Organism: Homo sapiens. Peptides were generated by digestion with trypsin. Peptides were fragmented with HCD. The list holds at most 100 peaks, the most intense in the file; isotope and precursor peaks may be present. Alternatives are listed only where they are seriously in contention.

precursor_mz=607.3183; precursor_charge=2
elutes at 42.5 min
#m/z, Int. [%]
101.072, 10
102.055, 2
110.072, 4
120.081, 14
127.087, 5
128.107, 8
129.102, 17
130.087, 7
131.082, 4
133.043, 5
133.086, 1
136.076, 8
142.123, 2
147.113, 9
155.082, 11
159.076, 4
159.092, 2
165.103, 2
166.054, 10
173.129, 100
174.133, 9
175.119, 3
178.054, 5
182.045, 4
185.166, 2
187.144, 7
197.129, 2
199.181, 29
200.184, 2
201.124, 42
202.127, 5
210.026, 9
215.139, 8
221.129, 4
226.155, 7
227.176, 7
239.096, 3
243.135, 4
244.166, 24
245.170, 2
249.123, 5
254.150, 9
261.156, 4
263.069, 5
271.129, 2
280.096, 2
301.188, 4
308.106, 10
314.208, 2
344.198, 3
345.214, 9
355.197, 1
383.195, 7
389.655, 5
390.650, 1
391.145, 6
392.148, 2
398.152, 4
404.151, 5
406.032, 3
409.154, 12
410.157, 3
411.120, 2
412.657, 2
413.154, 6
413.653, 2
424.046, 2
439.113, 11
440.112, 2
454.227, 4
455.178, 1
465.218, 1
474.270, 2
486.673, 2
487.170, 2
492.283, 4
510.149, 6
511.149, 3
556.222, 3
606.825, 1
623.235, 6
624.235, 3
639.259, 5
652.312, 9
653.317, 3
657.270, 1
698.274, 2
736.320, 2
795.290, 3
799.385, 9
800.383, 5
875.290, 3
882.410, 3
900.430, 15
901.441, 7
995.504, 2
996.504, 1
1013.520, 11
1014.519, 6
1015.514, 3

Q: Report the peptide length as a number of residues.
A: The peptide is 10 residues long.

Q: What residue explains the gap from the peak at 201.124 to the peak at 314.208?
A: Peak-to-peak difference 113.084; matches leucine or isoleucine (L/I), residue mass 113.084.

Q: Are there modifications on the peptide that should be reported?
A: Yes. To report: carbamidomethylation on C6.

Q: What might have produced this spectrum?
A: TVITFC(cam)FTPK
Match confidence: 99%

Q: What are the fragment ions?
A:
imm F 120.08
y1-H2O 129.10
y1-NH3 130.09
imm C(cam) 133.04
y1 147.11
a2 173.13
a2 isotope 174.13
int. IT-CO 187.14
int. IT-H2O 197.13
b2 201.12
b2 isotope 202.13
int. IT 215.14
int. TF-CO 221.13
y2-H2O 226.16
y2 244.17
y2 isotope 245.17
int. TF 249.12
int. FC(cam) 308.11
b3 314.21
y3 345.21
int. TFC(cam)-H2O 391.15
int. TFC(cam)-H2O isotope 392.15
int. TFC(cam) 409.15
int. TFC(cam) isotope 410.16
int. FC(cam)F 455.18
y4-H2O 474.27
y4 492.28
int. TFC(cam)F 556.22
y5 652.31
y5 isotope 653.32
y6 799.39
y6 isotope 800.38
y7 900.43
y7 isotope 901.44
y8-H2O 995.50
y8-H2O isotope 996.50
y8 1013.52
y8 isotope 1014.52
y8 2nd isotope 1015.51

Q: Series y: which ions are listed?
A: y1, y2, y3, y4, y5, y6, y7 and y8.

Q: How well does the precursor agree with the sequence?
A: The theoretical m/z is 607.3179, which gives an error of +0.6 ppm.

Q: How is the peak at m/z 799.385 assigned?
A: The ion observed at m/z 799.385 is y6. It represents the last 6 residues (FCFTPK), charge 1+.

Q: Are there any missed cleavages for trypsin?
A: No missed sites.